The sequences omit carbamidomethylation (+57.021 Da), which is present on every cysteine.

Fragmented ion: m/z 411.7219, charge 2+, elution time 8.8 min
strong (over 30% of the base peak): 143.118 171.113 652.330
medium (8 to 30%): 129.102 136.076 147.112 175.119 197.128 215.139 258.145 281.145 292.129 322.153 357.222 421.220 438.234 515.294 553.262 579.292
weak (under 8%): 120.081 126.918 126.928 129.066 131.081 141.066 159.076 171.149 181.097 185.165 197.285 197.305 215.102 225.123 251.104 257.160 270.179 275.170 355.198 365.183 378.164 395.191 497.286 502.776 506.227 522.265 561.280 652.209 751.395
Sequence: AVVDYQK
Estimated probability: 99%
Also possible: none found
Monoisotopic mass: 821.4283 Da
Cleavages seen: 6 of 6
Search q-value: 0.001
Assigned peaks: 143.118: a2 | 652.330: y5 | 171.113: b2 | 553.262: y4 | 438.234: y3 | 136.076: imm Y | 258.145: y2-NH3 | 292.129: internal-YQ | 129.102: y1-H2O | 147.112: y1 | 275.170: y2 | 378.164: internal-VDY | 257.160: y2-H2O | 215.102: internal-VD | 751.395: y6 | 506.227: internal-VDYQ | 270.179: b3

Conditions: The digesting enzyme was trypsin. Fragmentation mode: HCD.